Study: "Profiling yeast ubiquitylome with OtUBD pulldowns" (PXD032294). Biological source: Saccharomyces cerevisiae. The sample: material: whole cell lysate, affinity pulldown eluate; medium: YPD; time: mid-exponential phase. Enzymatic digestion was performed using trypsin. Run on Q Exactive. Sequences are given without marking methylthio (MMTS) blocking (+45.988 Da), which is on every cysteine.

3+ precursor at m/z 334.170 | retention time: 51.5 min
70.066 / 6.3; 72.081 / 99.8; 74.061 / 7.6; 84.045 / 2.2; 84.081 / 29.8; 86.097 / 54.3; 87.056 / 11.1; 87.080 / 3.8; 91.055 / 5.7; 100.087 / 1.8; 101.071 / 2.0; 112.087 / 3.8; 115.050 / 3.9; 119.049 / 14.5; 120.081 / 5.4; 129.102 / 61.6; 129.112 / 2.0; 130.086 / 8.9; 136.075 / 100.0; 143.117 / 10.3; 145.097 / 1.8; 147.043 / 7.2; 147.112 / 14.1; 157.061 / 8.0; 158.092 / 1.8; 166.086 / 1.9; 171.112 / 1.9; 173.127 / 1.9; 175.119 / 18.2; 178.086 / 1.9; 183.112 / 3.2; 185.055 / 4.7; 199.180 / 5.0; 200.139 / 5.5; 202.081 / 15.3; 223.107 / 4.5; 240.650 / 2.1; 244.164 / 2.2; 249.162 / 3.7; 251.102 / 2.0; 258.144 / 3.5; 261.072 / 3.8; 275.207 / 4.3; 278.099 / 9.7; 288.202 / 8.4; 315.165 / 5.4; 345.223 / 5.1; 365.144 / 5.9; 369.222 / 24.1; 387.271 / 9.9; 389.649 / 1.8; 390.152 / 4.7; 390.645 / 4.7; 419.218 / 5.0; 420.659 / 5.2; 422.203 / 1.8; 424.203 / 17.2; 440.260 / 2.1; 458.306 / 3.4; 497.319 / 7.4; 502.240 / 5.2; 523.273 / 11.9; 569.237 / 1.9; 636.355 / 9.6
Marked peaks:
ion	m/z
y1 +K	147.112
y1^2	74.061
y2 +K	275.207
y3 +C	424.203
y4 +V	523.273
y5 +L	636.355
y7^2 +SN	419.218
b2 +YS	251.102
b3 +N	365.144
y1-H2O	129.102
y1-NH3	130.086
a2	223.107
SN internal	202.081
CK internal	278.099
SNL internal	315.165
imm. V	72.081
imm. K-NH3	84.081
imm. L/I	86.097
imm. N	87.056
imm. Y	136.075
Proposed sequence: YSNLVCKK [0.99]
Modified residues: only the fixed ones
Calculated mass: 999.4882 Da
Explained intensity: 68%
Bonds covered: 7 of 7
Protein match: Small ribosomal subunit protein uS13A (RPS18A, P0CX55)
Residues: 42-49
Taxon: Saccharomyces cerevisiae
Precursor neutral mass: 999.488 Da
Order not shown by the fragments: none